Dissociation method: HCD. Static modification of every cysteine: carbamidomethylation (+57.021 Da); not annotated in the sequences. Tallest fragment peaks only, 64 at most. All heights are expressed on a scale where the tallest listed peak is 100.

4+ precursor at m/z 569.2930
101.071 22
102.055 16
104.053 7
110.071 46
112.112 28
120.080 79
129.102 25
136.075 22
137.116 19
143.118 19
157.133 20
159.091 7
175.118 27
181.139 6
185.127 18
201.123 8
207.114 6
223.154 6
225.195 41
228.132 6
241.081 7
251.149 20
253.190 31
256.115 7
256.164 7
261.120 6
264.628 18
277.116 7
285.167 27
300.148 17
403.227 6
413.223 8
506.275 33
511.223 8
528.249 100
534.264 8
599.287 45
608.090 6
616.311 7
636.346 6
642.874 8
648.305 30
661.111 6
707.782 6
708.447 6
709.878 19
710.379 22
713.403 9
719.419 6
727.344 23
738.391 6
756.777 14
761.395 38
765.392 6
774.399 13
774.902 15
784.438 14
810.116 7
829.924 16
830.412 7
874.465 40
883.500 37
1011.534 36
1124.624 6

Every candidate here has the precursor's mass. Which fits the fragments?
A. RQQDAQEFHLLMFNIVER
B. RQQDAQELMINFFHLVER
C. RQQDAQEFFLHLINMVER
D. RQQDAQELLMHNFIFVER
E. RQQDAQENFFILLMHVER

Pick C, RQQDAQEFFLHLINMVER. The b and y ions that match come to 13 for A, 12 for B, 20 for C, 12 for D and 12 for E.

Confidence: near certain
Marked peaks:
101.071,immonium Q
102.055,immonium E
104.053,immonium M
110.071,immonium H
120.080,immonium F
175.118,y(1)
207.114,b(3)^2
223.154,int LH-CO
228.132,int IN
251.149,int LH
256.115,b(4)-NH3^2
264.628,b(4)^2
277.116,int EF
285.167,b(2)
300.148,b(5)^2
403.227,y(3)
413.223,b(3)
506.275,y(8)^2
511.223,b(4)-NH3
528.249,b(4)
534.264,y(4)
599.287,b(5)
636.346,y(10)^2
648.305,y(5)
709.878,y(11)^2
710.379,y(11)^2 M+1
727.344,b(6)
761.395,y(6)
765.392,y(12)-H2O^2
774.399,y(12)^2
774.902,y(12)^2 M+1
829.924,y(13)-NH3^2
874.465,y(7)
1011.534,y(8)
1124.624,y(9)